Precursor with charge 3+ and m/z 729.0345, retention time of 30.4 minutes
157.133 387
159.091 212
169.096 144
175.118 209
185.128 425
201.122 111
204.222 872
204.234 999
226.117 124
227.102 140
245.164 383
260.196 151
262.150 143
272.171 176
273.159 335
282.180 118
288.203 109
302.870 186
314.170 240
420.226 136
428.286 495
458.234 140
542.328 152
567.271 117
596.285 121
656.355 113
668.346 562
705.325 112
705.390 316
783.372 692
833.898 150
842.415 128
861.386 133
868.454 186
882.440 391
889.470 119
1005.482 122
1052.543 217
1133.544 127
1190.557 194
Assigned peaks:
175.118  y1
288.203  y2
668.346  y6
783.372  y7
882.440  y8
1052.543  y10
833.898  y15^2
273.159  b2
420.226  b3
656.355  b5
842.415  b7
1005.482  b8
1133.544  b9
567.271  b9^2
1190.557  b10
245.164  a2
Matches:
1) (+26)-VFFVHEGYQGLVDGGEHIR (confidence 0.80)

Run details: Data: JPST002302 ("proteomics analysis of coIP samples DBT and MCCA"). The sample originates from Mus musculus. The sample: treatment: anti-MCCA antibody pull-down. Digestion of the proteins employed trypsin. Data were collected with HCD fragmentation on Q Exactive.